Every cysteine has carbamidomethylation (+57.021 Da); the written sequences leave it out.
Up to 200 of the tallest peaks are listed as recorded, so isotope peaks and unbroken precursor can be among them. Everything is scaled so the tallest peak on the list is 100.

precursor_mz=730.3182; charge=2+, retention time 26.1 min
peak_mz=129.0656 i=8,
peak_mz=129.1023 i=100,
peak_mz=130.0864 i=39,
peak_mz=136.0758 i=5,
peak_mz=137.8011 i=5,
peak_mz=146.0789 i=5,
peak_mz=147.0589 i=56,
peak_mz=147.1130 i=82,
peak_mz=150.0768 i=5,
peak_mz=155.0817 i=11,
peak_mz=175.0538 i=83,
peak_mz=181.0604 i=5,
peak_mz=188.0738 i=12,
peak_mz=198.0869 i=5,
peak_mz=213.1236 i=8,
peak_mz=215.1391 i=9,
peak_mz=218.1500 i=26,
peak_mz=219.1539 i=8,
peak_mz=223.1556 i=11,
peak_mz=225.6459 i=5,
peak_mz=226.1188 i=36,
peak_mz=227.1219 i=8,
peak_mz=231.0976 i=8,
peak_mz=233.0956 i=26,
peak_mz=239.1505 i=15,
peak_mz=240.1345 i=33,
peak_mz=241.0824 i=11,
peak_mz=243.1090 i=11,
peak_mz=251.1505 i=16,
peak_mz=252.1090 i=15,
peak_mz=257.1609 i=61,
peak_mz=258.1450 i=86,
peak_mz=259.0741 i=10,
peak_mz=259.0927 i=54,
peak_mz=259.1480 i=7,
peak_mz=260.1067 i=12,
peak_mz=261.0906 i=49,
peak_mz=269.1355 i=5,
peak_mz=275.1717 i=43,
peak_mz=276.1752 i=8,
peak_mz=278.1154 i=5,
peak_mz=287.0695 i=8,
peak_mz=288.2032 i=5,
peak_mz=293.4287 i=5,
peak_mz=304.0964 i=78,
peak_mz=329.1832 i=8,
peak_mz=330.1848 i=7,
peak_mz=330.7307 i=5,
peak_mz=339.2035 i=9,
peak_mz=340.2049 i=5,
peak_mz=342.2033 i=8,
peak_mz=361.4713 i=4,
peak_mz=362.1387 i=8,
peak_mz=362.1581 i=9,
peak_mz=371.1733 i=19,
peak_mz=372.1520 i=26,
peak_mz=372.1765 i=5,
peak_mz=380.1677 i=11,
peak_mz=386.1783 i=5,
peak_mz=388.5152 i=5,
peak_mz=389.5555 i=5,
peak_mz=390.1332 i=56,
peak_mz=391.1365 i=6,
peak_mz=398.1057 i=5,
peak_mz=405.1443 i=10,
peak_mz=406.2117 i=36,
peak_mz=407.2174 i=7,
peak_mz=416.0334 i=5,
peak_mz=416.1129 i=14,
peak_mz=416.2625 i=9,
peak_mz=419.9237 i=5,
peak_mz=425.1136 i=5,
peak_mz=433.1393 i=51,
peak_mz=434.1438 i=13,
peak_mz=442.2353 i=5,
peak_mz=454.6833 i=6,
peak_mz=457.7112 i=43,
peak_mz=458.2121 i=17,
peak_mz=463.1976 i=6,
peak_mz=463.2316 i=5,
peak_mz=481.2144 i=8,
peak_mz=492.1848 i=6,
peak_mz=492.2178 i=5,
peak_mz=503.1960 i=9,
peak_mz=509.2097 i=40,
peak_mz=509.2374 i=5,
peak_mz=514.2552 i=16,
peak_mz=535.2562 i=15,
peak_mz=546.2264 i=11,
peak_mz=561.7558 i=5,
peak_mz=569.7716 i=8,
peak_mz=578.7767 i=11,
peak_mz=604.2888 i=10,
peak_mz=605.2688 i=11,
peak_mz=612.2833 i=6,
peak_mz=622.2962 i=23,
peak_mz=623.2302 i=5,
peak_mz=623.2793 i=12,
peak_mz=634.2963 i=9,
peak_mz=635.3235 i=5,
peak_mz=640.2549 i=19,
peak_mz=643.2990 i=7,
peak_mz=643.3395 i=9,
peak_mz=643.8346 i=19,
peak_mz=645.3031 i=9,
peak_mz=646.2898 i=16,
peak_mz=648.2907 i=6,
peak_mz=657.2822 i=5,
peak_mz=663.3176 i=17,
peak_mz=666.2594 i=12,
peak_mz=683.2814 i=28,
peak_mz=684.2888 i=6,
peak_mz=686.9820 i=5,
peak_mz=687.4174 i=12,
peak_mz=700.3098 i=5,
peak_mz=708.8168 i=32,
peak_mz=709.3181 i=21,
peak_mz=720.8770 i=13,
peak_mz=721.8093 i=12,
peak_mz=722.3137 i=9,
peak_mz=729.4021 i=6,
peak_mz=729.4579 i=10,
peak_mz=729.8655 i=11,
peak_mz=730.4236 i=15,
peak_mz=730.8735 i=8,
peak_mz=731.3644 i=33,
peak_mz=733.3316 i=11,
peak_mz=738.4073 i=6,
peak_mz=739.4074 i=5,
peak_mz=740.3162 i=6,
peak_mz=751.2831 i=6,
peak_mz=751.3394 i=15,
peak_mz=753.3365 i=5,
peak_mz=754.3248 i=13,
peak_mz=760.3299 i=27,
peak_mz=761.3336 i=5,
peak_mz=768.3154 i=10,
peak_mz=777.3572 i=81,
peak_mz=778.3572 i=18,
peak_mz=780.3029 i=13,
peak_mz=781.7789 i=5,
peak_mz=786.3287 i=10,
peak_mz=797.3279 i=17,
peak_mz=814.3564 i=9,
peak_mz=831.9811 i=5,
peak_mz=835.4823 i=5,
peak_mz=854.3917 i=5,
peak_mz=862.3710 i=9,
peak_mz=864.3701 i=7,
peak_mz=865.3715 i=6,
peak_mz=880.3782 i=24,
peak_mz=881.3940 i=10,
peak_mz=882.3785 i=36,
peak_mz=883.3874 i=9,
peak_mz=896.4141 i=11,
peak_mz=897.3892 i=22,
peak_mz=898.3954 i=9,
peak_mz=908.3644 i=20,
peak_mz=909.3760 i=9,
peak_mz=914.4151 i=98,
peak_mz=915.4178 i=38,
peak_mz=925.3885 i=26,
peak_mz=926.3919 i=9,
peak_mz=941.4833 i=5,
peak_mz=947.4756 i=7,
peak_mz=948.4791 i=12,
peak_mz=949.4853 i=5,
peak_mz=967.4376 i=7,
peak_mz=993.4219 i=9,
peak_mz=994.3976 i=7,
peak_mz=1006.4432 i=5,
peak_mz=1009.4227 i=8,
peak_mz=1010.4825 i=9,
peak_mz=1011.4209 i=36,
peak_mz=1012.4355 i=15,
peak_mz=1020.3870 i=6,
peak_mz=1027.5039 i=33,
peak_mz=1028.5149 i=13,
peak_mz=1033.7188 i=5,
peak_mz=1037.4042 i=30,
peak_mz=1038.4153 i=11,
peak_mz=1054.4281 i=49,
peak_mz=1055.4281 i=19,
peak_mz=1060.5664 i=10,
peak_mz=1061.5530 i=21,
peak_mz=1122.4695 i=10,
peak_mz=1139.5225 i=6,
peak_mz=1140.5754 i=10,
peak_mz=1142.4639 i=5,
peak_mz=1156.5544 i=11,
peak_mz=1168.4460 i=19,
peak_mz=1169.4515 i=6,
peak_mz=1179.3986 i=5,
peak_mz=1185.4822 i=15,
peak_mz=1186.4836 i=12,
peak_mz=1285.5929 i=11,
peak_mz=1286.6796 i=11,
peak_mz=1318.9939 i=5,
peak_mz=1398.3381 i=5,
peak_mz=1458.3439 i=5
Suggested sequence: [Carbamyl]-MEELHNQEMQK [confident]
Precursor error: -0.9 ppm
Backbone bonds with an ion: 10 of 10
From protein: Splicing factor, proline- and glutamine-rich (SFPQ, P23246)
Observed mass: 1458.622 Da
Labelled peaks:
m/z 129.1023: y1-18
m/z 130.0864: y1-17
m/z 147.0589: a1
m/z 147.1130: y1
m/z 175.0538: b1
m/z 223.1556: LH-28 internal
m/z 231.0976: EE-28 internal
m/z 233.0956: EM-28 internal
m/z 241.0824: EE-18 internal
m/z 243.1090: NQ internal
m/z 251.1505: LH internal
m/z 252.1090: HN internal
m/z 257.1609: y2-18
m/z 258.1450: y2-17
m/z 259.0927: EE internal
m/z 259.1480: y2-17 iso1
m/z 260.1067: MQ internal
m/z 261.0906: EM internal
m/z 275.1717: y2
m/z 276.1752: y2 iso1
m/z 304.0964: b2
m/z 372.1520: NQE internal
m/z 372.1765: EEL internal
m/z 380.1677: HNQ internal
m/z 405.1443: a3
m/z 406.2117: y3
m/z 407.2174: y3 iso1
m/z 433.1393: b3
m/z 434.1438: b3 iso1
m/z 454.6833: b7-17(2+)
m/z 457.7112: y7(2+)
m/z 458.2121: y7(2+) iso1
m/z 463.1976: b7(2+)
m/z 503.1960: NQEM internal
m/z 509.2097: HNQE internal
m/z 509.2374: EELH internal
m/z 514.2552: y8(2+)
m/z 535.2562: y4
m/z 546.2264: b4
m/z 569.7716: y9-18(2+)
m/z 578.7767: y9(2+)
m/z 634.2963: y10-18(2+)
m/z 643.2990: y10(2+)
m/z 645.3031: y5-18
m/z 646.2898: y5-17
m/z 663.3176: y5
m/z 683.2814: b5
m/z 684.2888: b5 iso1
m/z 721.8093: precursor-17(2+)
m/z 722.3137: precursor-17(2+) iso1
m/z 760.3299: y6-17
m/z 761.3336: y6-17 iso1
m/z 777.3572: y6
m/z 778.3572: y6 iso1
m/z 780.3029: b6-17
m/z 797.3279: b6
m/z 896.4141: y7-18
m/z 897.3892: y7-17
m/z 898.3954: y7-17 iso1
m/z 908.3644: b7-17
m/z 909.3760: b7-17 iso1
m/z 914.4151: y7
m/z 915.4178: y7 iso1
m/z 925.3885: b7
m/z 926.3919: b7 iso1
m/z 1010.4825: y8-17
m/z 1027.5039: y8
m/z 1028.5149: y8 iso1
m/z 1037.4042: b8-17
m/z 1038.4153: b8-17 iso1
m/z 1054.4281: b8
m/z 1055.4281: b8 iso1
m/z 1139.5225: y9-17
m/z 1156.5544: y9
m/z 1168.4460: b9-17
m/z 1169.4515: b9-17 iso1
m/z 1185.4822: b9
m/z 1186.4836: b9 iso1
m/z 1285.5929: y10

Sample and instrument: Organism of origin: Homo sapiens. Recorded for this sample: clinical group: histologically normal; time: adult; material: monocytes; extract: basic reversed-phase peptide fractionation; method: basic reversed-phase fractionation, LTQ Orbitrap Elite; fraction: 12. The digesting enzyme was trypsin. The peptide ions were fragmented by HCD.